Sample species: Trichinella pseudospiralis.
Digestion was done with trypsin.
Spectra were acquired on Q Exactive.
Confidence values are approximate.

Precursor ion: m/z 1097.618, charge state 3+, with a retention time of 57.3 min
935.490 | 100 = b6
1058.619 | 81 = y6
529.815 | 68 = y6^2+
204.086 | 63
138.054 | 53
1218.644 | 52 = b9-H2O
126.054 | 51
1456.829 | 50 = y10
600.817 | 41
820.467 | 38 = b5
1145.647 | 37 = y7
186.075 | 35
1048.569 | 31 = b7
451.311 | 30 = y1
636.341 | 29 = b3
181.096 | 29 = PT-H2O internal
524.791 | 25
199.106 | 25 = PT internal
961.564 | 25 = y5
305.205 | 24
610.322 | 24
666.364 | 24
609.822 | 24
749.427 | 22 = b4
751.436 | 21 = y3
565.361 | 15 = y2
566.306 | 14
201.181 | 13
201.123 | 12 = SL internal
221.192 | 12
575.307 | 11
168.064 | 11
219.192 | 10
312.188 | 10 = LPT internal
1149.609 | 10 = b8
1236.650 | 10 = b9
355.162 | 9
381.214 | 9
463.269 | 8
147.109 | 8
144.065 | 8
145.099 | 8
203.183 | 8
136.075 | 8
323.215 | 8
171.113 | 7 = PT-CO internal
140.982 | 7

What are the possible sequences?
[iTRAQ8plex]-TTELADLTSLIDGSLPTISPPLWNK[iTRAQ8plex]
P(correct): 99%

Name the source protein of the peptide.
38 kDa excretory/secretory protein (Q8MTB3), residues 186 to 210 (other genes whose proteins hold it: 2).

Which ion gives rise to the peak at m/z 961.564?
The ion y5 gives the peak at m/z 961.564; it corresponds to the last 5 residues (PLWNK), charge 1+.